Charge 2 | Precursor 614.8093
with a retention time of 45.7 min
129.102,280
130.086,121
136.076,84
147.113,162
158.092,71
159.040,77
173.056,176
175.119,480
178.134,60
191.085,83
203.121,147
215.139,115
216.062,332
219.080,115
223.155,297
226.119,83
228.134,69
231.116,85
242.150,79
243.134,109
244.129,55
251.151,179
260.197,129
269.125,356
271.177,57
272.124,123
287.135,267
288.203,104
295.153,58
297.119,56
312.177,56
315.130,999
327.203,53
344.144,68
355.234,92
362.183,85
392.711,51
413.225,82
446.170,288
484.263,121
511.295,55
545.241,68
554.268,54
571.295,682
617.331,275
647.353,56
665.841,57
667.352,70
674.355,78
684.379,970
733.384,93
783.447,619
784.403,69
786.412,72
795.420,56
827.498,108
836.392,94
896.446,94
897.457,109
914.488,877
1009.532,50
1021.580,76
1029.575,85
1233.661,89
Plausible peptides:
* [+43.0058]-DGVMVLSATHR [very high, 99%]
Formula: C50H85N17O17S | Calculated monoisotopic mass: 1227.6030 Da | Protein match: 5'-AMP-activated protein kinase subunit beta-1 (PRKAB1, Q9Y478) | Taxon: Homo sapiens | Observed mass: 1227.604 Da | Residues the ladder does not order: none
Peak labels: 158.092 = y1-NH3; 159.040 = b1; 175.119 = y1; 203.121 = int(VM-CO); 216.062 = b2; 231.116 = int(VM); 287.135 = a3; 295.153 = y2-NH3; 297.119 = b3-H2O; 312.177 = y2; 315.130 = b3; 413.225 = y3; 446.170 = b4; 484.263 = y4; 545.241 = b5; 554.268 = y5-NH3; 571.295 = y5; 667.352 = y6-NH3; 684.379 = y6; 783.447 = y7; 897.457 = y8-NH3; 914.488 = y8

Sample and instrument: The sample was obtained from Homo sapiens. Recorded for this sample: clinical group: histologically normal; time: adult; material: CD4+ T cells; extract: basic reversed-phase peptide fractionation; method: basic reversed-phase fractionation, LTQ Orbitrap Elite; fraction: 05. Protein cleavage by trypsin. Frag. method: HCD.